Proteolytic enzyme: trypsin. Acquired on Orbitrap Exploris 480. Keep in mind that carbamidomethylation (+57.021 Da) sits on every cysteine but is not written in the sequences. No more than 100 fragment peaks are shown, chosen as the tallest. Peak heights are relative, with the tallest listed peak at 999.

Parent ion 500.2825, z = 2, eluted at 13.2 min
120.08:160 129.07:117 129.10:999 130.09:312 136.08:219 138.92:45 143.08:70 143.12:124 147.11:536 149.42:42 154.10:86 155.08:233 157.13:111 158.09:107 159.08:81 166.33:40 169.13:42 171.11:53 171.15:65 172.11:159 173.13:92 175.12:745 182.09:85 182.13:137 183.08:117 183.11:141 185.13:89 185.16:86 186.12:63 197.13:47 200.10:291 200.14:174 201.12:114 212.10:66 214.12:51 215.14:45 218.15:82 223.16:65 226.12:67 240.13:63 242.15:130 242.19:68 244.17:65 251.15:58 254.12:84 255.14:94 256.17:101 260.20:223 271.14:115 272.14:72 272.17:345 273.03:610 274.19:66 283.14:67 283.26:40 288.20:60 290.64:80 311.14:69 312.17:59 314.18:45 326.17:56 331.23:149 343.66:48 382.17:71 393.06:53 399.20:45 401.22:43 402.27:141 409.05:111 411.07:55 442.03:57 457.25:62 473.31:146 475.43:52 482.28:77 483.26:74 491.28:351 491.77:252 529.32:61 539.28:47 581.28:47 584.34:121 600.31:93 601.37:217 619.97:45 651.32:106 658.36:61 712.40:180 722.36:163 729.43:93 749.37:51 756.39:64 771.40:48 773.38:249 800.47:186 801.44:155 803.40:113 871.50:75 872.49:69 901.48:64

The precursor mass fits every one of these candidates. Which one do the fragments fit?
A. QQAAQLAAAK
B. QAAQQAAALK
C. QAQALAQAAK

B

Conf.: confident, 99%
Peak annotations: 129.10 y1-H2O, 130.09 y1-NH3, 147.11 y1, 172.11 a2, 182.09 b2-H2O, 183.08 b2-NH3, 200.10 b2, 214.12 internal AAA, 242.19 y2-H2O, 254.12 b3-NH3, 256.17 internal AAL, 260.20 y2, 271.14 b3, 331.23 y3, 382.17 b4-NH3, 399.20 b4, 402.27 y4, 473.31 y5, 491.28 precursor-H2O++, 491.77 precursor-NH3++, 584.34 y6-NH3, 601.37 y6, 651.32 b7-H2O, 712.40 y7-NH3, 722.36 b8-H2O, 729.43 y7, 800.47 y8, 871.50 y9